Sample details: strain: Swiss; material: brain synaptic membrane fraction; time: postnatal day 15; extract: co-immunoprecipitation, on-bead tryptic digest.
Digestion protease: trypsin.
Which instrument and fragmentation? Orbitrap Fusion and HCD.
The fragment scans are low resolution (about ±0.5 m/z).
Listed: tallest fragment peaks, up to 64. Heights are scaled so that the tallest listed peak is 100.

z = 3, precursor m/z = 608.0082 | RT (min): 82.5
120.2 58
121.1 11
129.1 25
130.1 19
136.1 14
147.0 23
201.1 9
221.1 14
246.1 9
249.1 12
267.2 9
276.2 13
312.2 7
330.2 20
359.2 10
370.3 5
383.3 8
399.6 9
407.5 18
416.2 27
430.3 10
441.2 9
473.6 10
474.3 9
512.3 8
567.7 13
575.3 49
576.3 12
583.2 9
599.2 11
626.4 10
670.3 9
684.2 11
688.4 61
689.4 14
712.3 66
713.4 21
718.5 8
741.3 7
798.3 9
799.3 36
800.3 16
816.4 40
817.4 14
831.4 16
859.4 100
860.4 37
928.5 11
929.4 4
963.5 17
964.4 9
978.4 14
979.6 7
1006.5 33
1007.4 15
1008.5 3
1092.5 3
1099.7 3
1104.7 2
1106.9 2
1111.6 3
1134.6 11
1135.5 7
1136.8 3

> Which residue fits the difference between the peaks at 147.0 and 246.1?
The peaks are 99.1 apart, matching valine (V) with residue mass 99.1.

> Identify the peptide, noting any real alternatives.
LLREAEFFQLTDLVK - 0.99

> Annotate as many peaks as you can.
859.4: b7
712.3: b6
688.4: y6
120.2: immonium F
575.3: y5
816.4: y7
860.4: b7 iso1
1006.5: b8
129.1: y1-18
147.0: y1
713.4: b6 iso1
963.5: y8
1007.4: b8 iso1
817.4: y7 iso1
689.4: y6 iso1
567.7: b9^2+
576.3: y5 iso1
1134.6: b9
430.3: b7^2+
359.2: y3
246.1: y2
583.2: b5
670.3: y6-18
964.4: y8 iso1
798.3: y13^2+
512.3: b4
383.3: b3
1135.5: b9 iso1
1092.5: y9-18

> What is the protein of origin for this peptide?
BTB/POZ domain-containing protein KCTD8 (Kctd8, Q50H33), residues 130 to 144.